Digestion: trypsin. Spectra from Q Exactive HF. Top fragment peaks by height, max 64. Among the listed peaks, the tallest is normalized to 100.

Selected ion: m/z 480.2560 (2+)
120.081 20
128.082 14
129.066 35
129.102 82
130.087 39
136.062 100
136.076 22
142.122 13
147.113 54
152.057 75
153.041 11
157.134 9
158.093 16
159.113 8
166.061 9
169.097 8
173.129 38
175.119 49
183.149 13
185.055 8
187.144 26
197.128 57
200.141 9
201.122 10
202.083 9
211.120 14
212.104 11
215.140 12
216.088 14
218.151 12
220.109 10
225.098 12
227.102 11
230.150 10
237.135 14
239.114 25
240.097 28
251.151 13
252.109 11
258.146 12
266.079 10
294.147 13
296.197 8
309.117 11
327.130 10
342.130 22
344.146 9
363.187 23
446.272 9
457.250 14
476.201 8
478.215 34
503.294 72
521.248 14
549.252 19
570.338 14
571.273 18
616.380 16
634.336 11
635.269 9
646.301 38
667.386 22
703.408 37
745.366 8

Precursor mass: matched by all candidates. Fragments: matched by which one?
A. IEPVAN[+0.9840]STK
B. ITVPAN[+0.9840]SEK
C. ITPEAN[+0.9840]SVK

B

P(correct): 99%
Annotated peaks:
- 129.102: y1-H2O
- 197.128: b2-H2O
- 147.113: y1
- 130.087: y1-NH3
- 646.301: y6
- 478.215: y4
- 187.144: a2
- 363.187: y3
- 549.252: y5
- 215.140: b2
- 258.146: y2-H2O
- 296.197: b3-H2O
- 745.366: y7